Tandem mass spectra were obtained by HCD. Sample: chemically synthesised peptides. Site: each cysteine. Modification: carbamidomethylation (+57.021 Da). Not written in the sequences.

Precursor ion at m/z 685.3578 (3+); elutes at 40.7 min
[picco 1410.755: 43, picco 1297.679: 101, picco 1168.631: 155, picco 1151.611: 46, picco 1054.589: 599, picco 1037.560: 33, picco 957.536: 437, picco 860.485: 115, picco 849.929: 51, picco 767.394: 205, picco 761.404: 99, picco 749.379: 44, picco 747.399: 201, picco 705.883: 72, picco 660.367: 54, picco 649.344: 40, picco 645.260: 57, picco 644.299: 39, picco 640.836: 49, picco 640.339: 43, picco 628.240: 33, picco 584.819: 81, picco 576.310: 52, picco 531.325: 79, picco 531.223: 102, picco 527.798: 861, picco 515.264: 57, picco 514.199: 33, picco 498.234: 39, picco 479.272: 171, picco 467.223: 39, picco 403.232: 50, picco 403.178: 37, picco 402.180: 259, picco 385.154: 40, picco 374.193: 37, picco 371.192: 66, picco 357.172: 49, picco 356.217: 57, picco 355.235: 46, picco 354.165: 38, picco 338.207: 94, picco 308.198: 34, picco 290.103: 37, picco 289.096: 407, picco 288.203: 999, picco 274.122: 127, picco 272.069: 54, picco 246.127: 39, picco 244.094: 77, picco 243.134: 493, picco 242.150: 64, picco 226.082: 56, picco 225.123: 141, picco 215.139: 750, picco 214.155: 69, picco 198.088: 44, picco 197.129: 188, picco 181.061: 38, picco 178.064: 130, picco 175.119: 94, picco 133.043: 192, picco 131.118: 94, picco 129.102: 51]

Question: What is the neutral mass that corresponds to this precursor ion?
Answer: The value is 2053.052 Da, the product of (m/z − 1.00728) and 3.

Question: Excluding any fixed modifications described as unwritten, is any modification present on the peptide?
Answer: None to report.

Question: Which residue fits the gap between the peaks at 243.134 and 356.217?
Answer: Gap of 113.083 observed, consistent with residue mass 113.084 for leucine or isoleucine (L/I).

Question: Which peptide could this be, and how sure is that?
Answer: ELLCQLENPPLSEKDLR
Confidence: 0.99

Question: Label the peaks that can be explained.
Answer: 133.043: imm C(cam), 175.119: y1, 214.155: internal-QL-CO, 215.139: a2, 225.123: b2-H2O, 226.082: internal-EN-H2O, 242.150: internal-QL, 243.134: b2, 244.094: internal-EN, 246.127: internal-LC-CO, 274.122: internal-LC, 288.203: y2, 289.096: internal-CQ, 308.198: internal-PPL, 338.207: b3-H2O, 356.217: b3, 371.192: internal-QLE, 402.180: internal-LCQ, 403.232: y3, 479.272: y8++, 498.234: b4-H2O, 515.264: internal-LLCQ, 527.798: y9++, 531.223: internal-CQLE, 531.325: y4, 576.310: y10-NH3++, 584.819: y10++, 640.339: y11-H2O++, 640.836: y11-H2O++ iso1, 649.344: y11++, 660.367: y5, 705.883: y12++, 747.399: y6, 761.404: y13-NH3++, 849.929: y14++, 860.485: y7, 957.536: y8, 1037.560: y9-NH3, 1054.589: y9, 1151.611: y10-NH3, 1168.631: y10, 1297.679: y11, 1410.755: y12

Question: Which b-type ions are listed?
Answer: b2 and b3.

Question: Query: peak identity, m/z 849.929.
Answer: Peak at m/z 849.929, assigned y14++: the last 14 residues (CQLENPPLSEKDLR), charge 2+.

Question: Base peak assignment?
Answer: At m/z 288.203: y2, corresponding to the last 2 residues (LR), charge 1+.

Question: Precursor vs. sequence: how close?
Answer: Since the calculated m/z is 685.3577, the error works out to +0.1 ppm.